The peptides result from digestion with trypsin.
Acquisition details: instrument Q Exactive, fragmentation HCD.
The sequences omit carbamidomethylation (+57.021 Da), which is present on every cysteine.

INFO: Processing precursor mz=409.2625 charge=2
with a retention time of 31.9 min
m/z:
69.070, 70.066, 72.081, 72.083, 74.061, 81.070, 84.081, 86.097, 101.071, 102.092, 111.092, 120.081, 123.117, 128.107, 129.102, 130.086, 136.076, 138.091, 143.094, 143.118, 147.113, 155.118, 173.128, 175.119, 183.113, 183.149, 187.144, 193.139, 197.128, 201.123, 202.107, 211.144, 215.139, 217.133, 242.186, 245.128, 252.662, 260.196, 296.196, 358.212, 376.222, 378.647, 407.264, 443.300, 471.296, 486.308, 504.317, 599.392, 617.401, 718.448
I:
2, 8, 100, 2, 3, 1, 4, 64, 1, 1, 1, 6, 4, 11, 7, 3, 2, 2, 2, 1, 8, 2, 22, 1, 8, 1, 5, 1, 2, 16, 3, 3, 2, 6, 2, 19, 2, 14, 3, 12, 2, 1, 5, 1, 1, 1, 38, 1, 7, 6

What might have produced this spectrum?
- VTIPFLK (99%)

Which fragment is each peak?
{"70.066": "imm P", "72.081": "imm V", "74.061": "imm T", "84.081": "imm K-NH3", "86.097": "imm L/I", "120.081": "imm F", "129.102": "y1-H2O+", "130.086": "y1-NH3+", "147.113": "y1+", "173.128": "a2+", "183.113": "b2-H2O+", "183.149": "internal-IP-CO", "187.144": "internal-TI-CO", "197.128": "internal-TI-H2O", "201.123": "b2+", "211.144": "internal-IP", "215.139": "internal-TI", "217.133": "internal-PF-CO", "242.186": "y2-H2O+", "245.128": "internal-PF", "252.662": "y4++", "260.196": "y2+", "296.196": "b3-H2O+", "358.212": "internal-IPF", "407.264": "y3+", "471.296": "internal-IPFL", "486.308": "y4-H2O+", "504.317": "y4+", "617.401": "y5+", "718.448": "y6+"}

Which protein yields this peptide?
Type IV pilus assembly protein PilM (Cthe_2686, A3DIV6, Acetivibrio thermocellus), residues 2 to 8.

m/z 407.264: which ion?
m/z 407.264 is assigned as y3+, that is, the last 3 residues (FLK), charge 1+.